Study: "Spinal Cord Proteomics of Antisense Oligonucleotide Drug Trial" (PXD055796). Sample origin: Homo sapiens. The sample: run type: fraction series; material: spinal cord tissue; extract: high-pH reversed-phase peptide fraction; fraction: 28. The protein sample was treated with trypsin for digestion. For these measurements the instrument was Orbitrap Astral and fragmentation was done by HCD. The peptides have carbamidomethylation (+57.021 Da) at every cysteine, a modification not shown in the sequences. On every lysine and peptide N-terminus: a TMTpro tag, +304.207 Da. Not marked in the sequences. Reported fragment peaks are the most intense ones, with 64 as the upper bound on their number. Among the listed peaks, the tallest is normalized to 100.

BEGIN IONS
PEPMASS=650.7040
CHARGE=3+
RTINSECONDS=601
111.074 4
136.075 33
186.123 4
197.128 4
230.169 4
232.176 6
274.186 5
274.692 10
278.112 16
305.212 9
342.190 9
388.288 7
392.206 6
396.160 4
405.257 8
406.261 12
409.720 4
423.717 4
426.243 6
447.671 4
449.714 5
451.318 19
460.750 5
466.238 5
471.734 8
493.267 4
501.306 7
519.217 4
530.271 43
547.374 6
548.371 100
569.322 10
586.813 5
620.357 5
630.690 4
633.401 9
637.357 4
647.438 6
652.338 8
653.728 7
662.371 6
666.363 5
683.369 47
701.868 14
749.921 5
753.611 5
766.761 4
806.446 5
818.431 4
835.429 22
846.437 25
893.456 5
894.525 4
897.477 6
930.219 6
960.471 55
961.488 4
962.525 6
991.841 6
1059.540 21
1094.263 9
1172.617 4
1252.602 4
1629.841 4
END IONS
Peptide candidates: {"TYNYNVLMVPK": "99%"}
PTMs: only the fixed ones | Calculated mass: 1949.0942 Da | Precursor error: -2.0 ppm | Explained intensity: 54% | Backbone bonds with an ion: 10 of 10 | Organism: Homo sapiens | Observed mass: 1949.090 Da
Ion assignments: Imm-Y at 136.075, int VP at 197.128, y2++ at 274.692, int YN at 278.112, cleaved tag at 305.212, b1+ at 406.261, y1+ at 451.318, y2+ at 548.371, b2+ at 569.322, y3+ at 647.438, b3+ at 683.369, a4+ at 818.431, b4+ at 846.437, b5+ at 960.471, b6+ at 1059.540, b7+ at 1172.617